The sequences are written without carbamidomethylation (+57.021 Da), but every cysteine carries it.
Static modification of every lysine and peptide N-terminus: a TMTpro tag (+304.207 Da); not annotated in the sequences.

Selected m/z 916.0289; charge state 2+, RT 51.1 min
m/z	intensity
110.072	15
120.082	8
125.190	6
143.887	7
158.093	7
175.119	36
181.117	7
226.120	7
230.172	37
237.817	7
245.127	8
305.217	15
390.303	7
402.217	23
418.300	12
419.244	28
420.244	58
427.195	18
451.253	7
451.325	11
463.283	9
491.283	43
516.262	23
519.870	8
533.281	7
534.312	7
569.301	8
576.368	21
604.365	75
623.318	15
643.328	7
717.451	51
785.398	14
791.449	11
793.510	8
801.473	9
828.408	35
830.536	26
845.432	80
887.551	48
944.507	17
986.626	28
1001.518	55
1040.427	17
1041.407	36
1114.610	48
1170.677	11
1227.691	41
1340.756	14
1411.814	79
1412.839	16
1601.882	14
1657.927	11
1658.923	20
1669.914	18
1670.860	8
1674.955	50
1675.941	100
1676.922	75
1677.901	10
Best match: DALLLGVPAGSNPFR, 0.99
Modified residues: only the fixed ones
Calculated monoisotopic mass: 1830.0324 Da
Mass error: +5.9 ppm
Matched intensity: 60%
Cleavages seen: 10 of 14
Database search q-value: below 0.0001
Protein: Guanine nucleotide-binding protein G(I)/G(S)/G(O) subunit gamma-10 (Gng10, Q9CXP8)
Residues: 46-60
Organism: Mus musculus
Interpreted peaks: 845.432 y8; 1411.814 y14; 604.365 b3; 420.244 b1; 1001.518 y10; 717.451 b4; 1114.610 y11; 887.551 b6; 491.283 b2; 1227.691 y12; 175.119 y1; 828.408 y8-NH3; 419.244 y3; 986.626 b7; 830.536 b5; 402.217 y3-NH3; 516.262 y4-NH3; 576.368 a3; 427.195 int PAGSN; 944.507 y9; 305.217 whole tag; 1340.756 y13; 463.283 a2; 120.082 imm F; 533.281 y4; 158.093 y1-NH3; 226.120 int PAG

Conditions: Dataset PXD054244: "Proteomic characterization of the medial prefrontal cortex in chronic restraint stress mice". The analysed material came from Mus musculus. The sample: material: medial prefrontal cortex. Protein cleavage by trypsin. Source instrument: Orbitrap Fusion Lumos.